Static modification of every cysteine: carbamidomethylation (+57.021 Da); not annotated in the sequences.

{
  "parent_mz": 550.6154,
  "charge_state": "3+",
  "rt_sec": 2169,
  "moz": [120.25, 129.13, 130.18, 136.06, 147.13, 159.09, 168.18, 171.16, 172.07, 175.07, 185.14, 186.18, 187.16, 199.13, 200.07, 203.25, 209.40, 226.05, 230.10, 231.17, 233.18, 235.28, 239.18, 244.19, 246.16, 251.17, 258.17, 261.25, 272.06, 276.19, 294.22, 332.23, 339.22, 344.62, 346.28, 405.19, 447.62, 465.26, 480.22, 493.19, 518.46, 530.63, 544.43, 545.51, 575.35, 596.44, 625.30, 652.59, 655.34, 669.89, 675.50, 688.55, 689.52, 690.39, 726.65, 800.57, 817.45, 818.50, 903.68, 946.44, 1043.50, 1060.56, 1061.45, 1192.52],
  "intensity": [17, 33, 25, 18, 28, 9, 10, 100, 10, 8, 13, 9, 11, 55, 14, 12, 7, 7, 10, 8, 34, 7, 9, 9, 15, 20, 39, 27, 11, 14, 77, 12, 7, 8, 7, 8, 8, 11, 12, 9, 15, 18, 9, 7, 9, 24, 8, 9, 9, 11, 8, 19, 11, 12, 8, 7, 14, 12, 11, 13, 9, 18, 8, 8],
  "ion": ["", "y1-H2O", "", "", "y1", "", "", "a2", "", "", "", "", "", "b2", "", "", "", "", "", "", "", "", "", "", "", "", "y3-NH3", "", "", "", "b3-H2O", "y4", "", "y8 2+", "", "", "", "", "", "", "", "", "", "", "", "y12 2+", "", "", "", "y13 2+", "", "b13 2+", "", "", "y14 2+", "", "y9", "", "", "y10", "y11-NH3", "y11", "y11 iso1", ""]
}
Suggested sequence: VVLFMNEENGGKGGAK, probability 0.99
Elemental formula: C71H116N20O23S | Error: +0.0 ppm | Order not fixed by the main ion series: N9-K12, G14-A15

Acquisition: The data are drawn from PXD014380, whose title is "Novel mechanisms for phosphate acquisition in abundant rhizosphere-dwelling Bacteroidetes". In terms of species, the sample is from Flavobacterium sp. 316. The study asks how rhizosphere Flavobacterium acquire phosphorus. The model strain Flavobacterium johnsoniae DSM2064 was grown in triplicate cultures in minimal medium with replete or deplete phosphate, and proteins were analysed by label-free shotgun proteomics. Sample conditions: strain: DSM2064 (UW101); treatment: phosphate replete; dose: 1.4 mM KH2PO4; medium: Minimal A medium with glucose. The proteins had been digested by trypsin. The data come from Orbitrap Fusion ETD. Expect fragment mass errors of up to 0.5 m/z.